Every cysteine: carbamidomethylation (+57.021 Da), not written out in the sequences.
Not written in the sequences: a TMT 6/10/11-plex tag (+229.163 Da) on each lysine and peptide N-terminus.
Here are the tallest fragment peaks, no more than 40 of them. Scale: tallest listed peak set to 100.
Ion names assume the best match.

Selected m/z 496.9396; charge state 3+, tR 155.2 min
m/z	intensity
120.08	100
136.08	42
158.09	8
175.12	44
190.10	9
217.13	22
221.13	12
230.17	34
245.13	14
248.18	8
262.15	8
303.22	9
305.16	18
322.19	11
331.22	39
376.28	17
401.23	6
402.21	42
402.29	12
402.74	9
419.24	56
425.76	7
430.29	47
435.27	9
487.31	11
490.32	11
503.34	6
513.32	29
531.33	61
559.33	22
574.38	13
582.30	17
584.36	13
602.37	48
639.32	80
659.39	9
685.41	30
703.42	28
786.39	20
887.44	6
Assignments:
175.12 y1 +R
322.19 y2 +F
419.24 y3 +P
582.30 y4 +Y
639.32 y5 +G
786.39 y6 +F
887.44 y7 +T
331.22 b1 +T
430.29 b2 +V
531.33 b3 +T
602.37 b4 +A
703.42 b5 +T
158.09 y1-NH3
305.16 y2-NH3
401.23 y3-H2O
402.21 y3-NH3
513.32 b3-H2O
584.36 b4-H2O
685.41 b5-H2O
303.22 a1
402.29 a2
503.34 a3
574.38 a4
217.13 int(PF-CO)
245.13 int(PF)
120.08 immonium F
136.08 immonium Y
230.17 intact tag
Rank 1: TVTATFGYPFR
Certainty: confident, 99%
Next best: -
Molecular formula: C68[13C]4H106N15[15N]O18; Calculated monoisotopic mass: 1487.7976 Da; Error: -0.4 ppm; Explained intensity: 87%; Organism: Homo sapiens; Precursor neutral mass: 1487.797 Da; Order not fixed by the main ion series: none

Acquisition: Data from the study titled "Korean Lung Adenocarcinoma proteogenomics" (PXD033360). The sample comes from Homo sapiens. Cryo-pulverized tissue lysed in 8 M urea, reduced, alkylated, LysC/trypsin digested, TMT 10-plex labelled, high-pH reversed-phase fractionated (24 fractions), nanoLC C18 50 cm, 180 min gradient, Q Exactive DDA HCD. Sample conditions: material: lung tissue; clinical group: never-smoker lung adenocarcinoma without EGFR or ALK alteration; extract: tryptic peptides, high-pH reversed-phase fraction, global proteome; fraction: 19. Proteolytic enzyme: trypsin. Data were collected with HCD fragmentation on Q Exactive.